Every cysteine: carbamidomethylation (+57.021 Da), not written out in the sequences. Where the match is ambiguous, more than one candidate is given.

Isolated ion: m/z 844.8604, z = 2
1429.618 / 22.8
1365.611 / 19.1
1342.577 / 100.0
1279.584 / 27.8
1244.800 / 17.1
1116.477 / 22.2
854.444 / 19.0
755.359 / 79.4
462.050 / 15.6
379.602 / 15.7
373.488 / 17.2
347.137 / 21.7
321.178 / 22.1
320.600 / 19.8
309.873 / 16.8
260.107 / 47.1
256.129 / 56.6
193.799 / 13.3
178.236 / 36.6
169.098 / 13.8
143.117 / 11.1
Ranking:
- VCSPEDM[+15.9949]VGFTESSK (0.90)
PTMs: oxidation on M7
Calculated monoisotopic mass: 1687.7069 Da
Precursor mass error: -0.4 ppm
Bonds covered: 5 of 14
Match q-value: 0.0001
Precursor neutral mass: 1687.706 Da
Peaks accounted for: b2 at 260.107 | y3 at 321.178 | b3 at 347.137 | y7 at 755.359 | y10 at 1116.477 | y12 at 1342.577 | y13-CH4SO at 1365.611 | y13 at 1429.618

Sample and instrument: Species listed for the study: Spodoptera frugiperda and Trichoplusia ni. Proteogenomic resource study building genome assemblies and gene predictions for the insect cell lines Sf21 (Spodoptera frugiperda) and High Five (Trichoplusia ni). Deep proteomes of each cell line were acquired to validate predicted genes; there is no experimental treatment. Recorded for this sample: strain: High Five; material: cells; extract: tryptic peptides, high pH reversed-phase prefractionated; method: MaxQuant Andromeda peak list, HCD FTMS. Proteolytic enzyme: trypsin. Fragment peaks have been charge-reduced to 1+ wherever their charge could be determined.